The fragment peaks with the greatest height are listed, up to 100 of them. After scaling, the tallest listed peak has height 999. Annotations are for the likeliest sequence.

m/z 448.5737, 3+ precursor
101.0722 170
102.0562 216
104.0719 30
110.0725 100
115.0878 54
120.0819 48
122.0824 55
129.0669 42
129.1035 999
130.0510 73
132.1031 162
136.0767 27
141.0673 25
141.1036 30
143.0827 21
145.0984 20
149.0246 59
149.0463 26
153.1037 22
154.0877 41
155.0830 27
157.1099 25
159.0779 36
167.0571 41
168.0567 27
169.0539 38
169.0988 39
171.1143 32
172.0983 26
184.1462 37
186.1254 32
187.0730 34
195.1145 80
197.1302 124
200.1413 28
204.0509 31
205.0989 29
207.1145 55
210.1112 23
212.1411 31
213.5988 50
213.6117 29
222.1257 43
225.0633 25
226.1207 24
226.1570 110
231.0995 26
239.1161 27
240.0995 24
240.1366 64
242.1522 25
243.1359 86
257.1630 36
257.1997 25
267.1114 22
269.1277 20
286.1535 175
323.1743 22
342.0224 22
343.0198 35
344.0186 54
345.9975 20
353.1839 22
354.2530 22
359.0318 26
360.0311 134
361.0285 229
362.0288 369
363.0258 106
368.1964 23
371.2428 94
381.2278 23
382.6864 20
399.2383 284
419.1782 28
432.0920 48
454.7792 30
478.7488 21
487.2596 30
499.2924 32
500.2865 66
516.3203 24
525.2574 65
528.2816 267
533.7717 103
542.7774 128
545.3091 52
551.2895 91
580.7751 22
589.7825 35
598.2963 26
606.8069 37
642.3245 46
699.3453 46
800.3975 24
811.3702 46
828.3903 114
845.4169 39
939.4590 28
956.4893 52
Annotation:
132.1031 y1 +L
516.3203 y4 +KQQ
286.1535 b2 +RE
399.2383 b3 +L
528.2816 b4 +E
642.3245 b5 +N
699.3453 b6 +G
828.3903 b7 +E
956.4893 b8 +K
478.7488 b8²⁺
542.7774 b9²⁺ +Q
606.8069 b10²⁺ +Q
242.1522 y2-H2O
243.1359 y2-NH3
499.2924 y4-NH3
269.1277 b2-NH3
381.2278 b3-H2O
811.3702 b7-NH3
939.4590 b8-NH3
533.7717 b9-H2O²⁺
598.2963 b10-NH3²⁺
371.2428 a3
500.2865 a4
800.3975 a7
101.0722 Imm-Q
102.0562 Imm-E
Sequence: RELENGEKQQL, 0.99
Modifications: none | Calculated monoisotopic mass: 1342.6841 Da | Precursor mass error: +11.3 ppm | Intensity explained: 34% | Bonds covered: 9 of 10 | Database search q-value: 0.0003 | From protein: Centrosomal protein of 128 kDa (CEP128, Q6ZU80) | Protein's organism: Homo sapiens | Measured neutral mass: 1342.699 Da | Order taken from the database: R1-E2

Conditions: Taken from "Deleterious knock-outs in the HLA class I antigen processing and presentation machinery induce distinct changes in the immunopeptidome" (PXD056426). Species sampled: Homo sapiens. Undigested sample; no protease applied. Mass spectrometer Q Exactive HF, fragmentation HCD.